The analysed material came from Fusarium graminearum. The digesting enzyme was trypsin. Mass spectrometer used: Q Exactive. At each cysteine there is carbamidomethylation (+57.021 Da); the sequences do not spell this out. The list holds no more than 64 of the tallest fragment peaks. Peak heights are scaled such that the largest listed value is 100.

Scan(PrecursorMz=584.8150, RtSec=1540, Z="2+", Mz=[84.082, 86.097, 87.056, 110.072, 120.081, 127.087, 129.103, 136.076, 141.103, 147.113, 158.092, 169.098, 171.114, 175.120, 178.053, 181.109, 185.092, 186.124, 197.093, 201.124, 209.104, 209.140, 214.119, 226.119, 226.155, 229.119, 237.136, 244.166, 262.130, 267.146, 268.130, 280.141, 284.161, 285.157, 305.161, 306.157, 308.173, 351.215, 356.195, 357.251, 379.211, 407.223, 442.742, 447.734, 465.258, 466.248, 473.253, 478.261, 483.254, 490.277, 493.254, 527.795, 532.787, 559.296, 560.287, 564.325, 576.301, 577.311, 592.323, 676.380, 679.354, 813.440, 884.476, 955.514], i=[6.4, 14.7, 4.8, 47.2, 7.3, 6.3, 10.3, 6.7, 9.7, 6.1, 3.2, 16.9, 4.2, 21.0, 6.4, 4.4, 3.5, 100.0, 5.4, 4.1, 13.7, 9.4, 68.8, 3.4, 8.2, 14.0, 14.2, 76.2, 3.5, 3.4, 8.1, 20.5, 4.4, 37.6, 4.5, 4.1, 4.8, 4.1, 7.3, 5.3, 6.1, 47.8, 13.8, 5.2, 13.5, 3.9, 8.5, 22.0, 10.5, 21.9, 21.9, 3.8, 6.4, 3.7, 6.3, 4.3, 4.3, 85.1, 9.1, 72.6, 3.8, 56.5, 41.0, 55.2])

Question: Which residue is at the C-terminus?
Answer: The residue is arginine (R).

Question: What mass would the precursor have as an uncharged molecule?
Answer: Multiplying (m/z − 1.00728) by 2 gives a neutral mass of 1167.615 Da.

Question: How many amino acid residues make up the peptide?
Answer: 11 amino acid residues.

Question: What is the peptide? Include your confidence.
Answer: NVAAHVSPAFR
Est. probability: 99%

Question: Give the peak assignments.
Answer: 87.06 -> a1 | 110.07 -> H immonium | 120.08 -> F immonium | 141.10 -> internal PA-28 | 158.09 -> y1-17 | 169.10 -> internal PA | 171.11 -> internal VA | 175.12 -> y1 | 181.11 -> internal AH-28 | 185.09 -> internal SP | 186.12 -> a2 | 197.09 -> b2-17 | 209.10 -> internal AH | 209.14 -> internal HV-28 | 214.12 -> b2 | 237.14 -> internal HV | 267.15 -> b3-18 | 268.13 -> b3-17 | 280.14 -> internal AAH | 284.16 -> internal VSP | 285.16 -> b3 | 305.16 -> y2-17 | 308.17 -> internal AHV | 356.20 -> b4 | 379.21 -> internal VAAH | 407.22 -> y7(2+) | 442.74 -> y8(2+) | 465.26 -> a5 | 473.25 -> y4-17 | 478.26 -> y9(2+) | 490.28 -> y4 | 493.25 -> b5 | 527.80 -> y10(2+) | 559.30 -> y5-18 | 560.29 -> y5-17 | 564.33 -> a6 | 576.30 -> parent-17(2+) | 577.31 -> y5 | 592.32 -> b6 | 676.38 -> y6 | 679.35 -> b7 | 813.44 -> y7 | 884.48 -> y8 | 955.51 -> y9